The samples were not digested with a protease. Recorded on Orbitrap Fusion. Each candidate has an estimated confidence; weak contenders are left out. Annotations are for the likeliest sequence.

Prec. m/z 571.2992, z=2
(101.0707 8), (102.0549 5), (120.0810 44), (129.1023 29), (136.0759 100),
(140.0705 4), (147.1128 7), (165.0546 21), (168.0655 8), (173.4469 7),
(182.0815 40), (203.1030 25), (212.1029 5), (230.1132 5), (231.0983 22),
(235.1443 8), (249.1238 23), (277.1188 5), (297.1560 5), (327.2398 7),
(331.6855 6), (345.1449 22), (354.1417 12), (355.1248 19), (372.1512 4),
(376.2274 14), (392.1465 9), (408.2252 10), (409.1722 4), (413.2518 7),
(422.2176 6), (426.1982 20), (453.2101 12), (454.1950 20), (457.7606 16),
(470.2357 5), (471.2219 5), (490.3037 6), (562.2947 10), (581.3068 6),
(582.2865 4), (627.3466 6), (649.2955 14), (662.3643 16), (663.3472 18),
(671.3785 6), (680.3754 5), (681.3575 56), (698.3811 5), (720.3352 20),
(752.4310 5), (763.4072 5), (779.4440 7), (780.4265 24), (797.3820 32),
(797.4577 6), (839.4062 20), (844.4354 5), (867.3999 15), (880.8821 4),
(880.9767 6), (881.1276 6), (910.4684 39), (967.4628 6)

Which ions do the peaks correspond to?
101.07 -> a1, 102.05 -> E immonium, 136.08 -> Y immonium, 182.08 -> y1, 230.11 -> a2, 327.24 -> VKV internal, 345.14 -> y2, 354.14 -> b3-H2O, 355.12 -> b3-NH3, 372.15 -> b3, 453.21 -> b4-H2O, 454.20 -> b4-NH3, 471.22 -> b4, 490.30 -> KVVY internal, 562.29 -> prec-H2O^2, 581.31 -> b5-H2O, 582.29 -> b5-NH3, 671.38 -> y5, 680.38 -> b6-H2O, 681.36 -> b6-NH3, 698.38 -> b6, 779.44 -> b7-H2O, 780.43 -> b7-NH3, 797.46 -> b7

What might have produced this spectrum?
  QENVKVVYY	confident

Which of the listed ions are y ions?
y1, y2 and y5.

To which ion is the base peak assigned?
The peak at m/z 136.0759 is assigned to Y immonium, which represents the immonium ion of tyrosine.

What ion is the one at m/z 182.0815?
m/z 182.0815 represents y1, namely the last residue (Y), charge 1+.

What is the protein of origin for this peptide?
Intersectin-1 (ITSN1, Q15811), residues 737 to 745.